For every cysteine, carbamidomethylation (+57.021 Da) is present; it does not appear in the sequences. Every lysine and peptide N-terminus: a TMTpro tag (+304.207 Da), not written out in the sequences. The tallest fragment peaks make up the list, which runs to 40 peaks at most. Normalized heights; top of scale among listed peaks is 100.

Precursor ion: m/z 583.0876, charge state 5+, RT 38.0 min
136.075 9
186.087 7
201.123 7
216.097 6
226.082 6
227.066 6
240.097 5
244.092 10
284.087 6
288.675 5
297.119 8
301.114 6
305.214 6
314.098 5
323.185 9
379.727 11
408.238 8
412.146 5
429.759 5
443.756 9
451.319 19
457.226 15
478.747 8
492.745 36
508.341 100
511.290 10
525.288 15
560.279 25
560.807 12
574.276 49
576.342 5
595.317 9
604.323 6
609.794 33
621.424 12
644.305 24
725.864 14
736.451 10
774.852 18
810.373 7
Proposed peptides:
1) RDS[Phospho]LGAYASQDANEQGQDLGK (near certain)
Molecular formula: C106[13C]14H194N31[15N]4O46P
Theoretical neutral mass: 2910.4006 Da
Precursor mass error: +0.4 ppm
Bond coverage: 11 of 20
Species: Homo sapiens
Observed mass: 2910.402 Da
Order not shown by the fragments: R1-D2, S3-G5, S9-D11, N13-Q17
Interpreted peaks: y2 at 508.341, b7^2+ at 574.276, b6^2+ at 492.745, b8^2+ at 609.794, b9-H2O^2+ at 644.305, y1 at 451.319, b11^2+ at 774.852, b5^2+ at 457.226, b7-H3PO4^2+ at 525.288, b11-H3PO4^2+ at 725.864, b8-H3PO4^2+ at 560.807, y3 at 621.424, b4-H3PO4^2+ at 379.727, y4 at 736.451, int(QD) at 244.092, b3-H3PO4^2+ at 323.185, Y immonium at 136.075, b6-H3PO4^2+ at 443.756, b5-H3PO4^2+ at 408.238, int(AN) at 186.087, b12^2+ at 810.373, int(DAN) at 301.114, cleaved tag at 305.214, b9-H3PO4^2+ at 604.323, int(SQ) at 216.097, b2^2+ at 288.675, b2 at 576.342

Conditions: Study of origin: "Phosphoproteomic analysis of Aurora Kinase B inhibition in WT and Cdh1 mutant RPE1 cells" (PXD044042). The specimen is from Homo sapiens. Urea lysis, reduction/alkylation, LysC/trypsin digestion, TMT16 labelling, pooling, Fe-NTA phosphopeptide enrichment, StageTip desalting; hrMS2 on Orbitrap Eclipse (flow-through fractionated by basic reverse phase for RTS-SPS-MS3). Recorded for this sample: strain: RPE1; material: cells; tmt mix: wild type and Cdh1 mutant, barasertib and untreated. The digest was prepared with trypsin. Recorded with HCD fragmentation (instrument: Orbitrap Eclipse).